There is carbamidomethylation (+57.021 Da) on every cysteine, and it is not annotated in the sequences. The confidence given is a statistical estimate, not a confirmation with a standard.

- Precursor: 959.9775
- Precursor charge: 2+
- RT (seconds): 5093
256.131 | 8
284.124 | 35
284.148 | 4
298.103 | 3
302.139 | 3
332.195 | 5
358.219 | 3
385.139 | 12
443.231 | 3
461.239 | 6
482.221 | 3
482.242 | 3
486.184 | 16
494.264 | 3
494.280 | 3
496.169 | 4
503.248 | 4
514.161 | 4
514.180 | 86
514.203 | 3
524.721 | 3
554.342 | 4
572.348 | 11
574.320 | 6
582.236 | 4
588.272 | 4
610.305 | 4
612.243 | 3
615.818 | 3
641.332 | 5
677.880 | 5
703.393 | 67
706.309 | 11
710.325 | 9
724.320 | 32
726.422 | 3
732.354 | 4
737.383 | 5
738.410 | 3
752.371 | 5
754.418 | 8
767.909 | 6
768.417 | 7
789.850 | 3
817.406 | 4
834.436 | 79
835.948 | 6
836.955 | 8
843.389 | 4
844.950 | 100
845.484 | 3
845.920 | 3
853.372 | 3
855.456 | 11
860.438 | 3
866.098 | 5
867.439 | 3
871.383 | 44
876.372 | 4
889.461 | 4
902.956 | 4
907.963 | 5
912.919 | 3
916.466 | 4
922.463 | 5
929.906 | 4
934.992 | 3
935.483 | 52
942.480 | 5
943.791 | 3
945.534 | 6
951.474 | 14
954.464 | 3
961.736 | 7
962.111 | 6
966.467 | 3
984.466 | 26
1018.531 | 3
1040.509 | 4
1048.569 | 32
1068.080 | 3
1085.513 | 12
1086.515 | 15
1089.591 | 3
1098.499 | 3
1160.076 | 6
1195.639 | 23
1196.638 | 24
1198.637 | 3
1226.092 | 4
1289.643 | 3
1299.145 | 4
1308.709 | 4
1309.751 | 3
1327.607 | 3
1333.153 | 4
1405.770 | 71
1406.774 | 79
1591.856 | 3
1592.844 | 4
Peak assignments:
332.195  y_3
461.239  y_4
574.320  y_5
737.383  y_6
834.436  y_7
935.483  y_8
1048.569  y_9
1195.639  y_10
1308.709  y_11
1405.770  y_12
703.393  y_12++
767.909  y_13++
1591.856  y_14
844.950  y_15++
385.139  b_4
514.180  b_5
724.320  b_7
871.383  b_8
984.466  b_9
1085.513  b_10
443.231  y_4-H2O
817.406  y_7-NH3
835.948  y_15-H2O++
496.169  b_5-H2O
706.309  b_7-H2O
853.372  b_8-H2O
966.467  b_9-H2O
1327.607  b_12-H2O
486.184  a_5
843.389  a_8
951.474  precursor-NH3++
284.124  internal PGE
494.264  internal PGEPL
503.248  internal PYLE
572.348  internal PLFLT
641.332  internal PGEPLF
768.417  y_13++ M+1
1086.515  b_10 M+1
1196.638  y_10 M+1
1406.774  y_12 M+1
Candidates:
- DDPGEPLFLTPYLEQGK, probability 0.99
Formula: C88H131N19O29; Calculated mass: 1917.9360 Da; Precursor error: +2.3 ppm; Share of listed intensity explained: 78%; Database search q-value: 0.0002; Precursor neutral mass: 1917.940 Da; Peptide ends: one end was not made by the enzyme

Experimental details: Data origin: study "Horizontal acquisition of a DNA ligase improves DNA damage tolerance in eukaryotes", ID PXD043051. This sample is of Adineta vaga origin. Experimental condition: material: whole animal soluble protein extract. The peptides come from proteins digested with trypsin. The experiment used timsTOF Pro as its mass spectrometer.